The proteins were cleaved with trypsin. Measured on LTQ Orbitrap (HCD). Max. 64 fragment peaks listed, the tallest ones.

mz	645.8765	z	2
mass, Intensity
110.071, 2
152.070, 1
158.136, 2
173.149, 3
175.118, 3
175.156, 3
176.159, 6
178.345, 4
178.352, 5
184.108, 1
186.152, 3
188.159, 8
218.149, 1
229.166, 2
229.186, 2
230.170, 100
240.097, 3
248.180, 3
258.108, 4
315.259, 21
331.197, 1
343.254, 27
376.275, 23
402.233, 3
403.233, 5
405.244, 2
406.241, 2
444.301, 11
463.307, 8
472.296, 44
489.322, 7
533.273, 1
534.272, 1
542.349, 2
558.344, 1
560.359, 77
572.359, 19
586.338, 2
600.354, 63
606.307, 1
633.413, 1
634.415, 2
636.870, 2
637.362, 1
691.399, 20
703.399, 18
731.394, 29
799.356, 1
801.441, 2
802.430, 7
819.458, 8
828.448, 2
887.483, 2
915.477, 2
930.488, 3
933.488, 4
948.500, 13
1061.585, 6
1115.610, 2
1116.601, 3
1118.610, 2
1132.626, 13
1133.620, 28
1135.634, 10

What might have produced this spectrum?
[TMT6plex]-LEQMPSK[TMT6plex] [0.99]

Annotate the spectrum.
- 230.17: tag ion
- 240.10: int EQ-H2O
- 258.11: int EQ
- 315.26: a1+
- 343.25: b1+
- 376.28: y1+
- 444.30: a2+
- 463.31: y2+
- 472.30: b2+
- 542.35: y3-H2O+
- 560.36: y3+
- 572.36: a3+
- 600.35: b3+
- 636.87: precursor-H2O++
- 637.36: precursor-NH3++
- 691.40: y4+
- 703.40: a4+
- 731.39: b4+
- 801.44: y5-H2O+
- 802.43: y5-NH3+
- 819.46: y5+
- 828.45: b5+
- 887.48: a6+
- 915.48: b6+
- 930.49: y6-H2O+
- 948.50: y6+

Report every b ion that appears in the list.
b1, b2, b3, b4, b5 and b6.

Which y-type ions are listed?
y1, y2, y3, y4, y5 and y6.

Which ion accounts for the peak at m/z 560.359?
The m/z 560.359 peak is y3+, meaning the last 3 residues (PSK), charge 1+.

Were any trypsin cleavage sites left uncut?
No missed cleavages.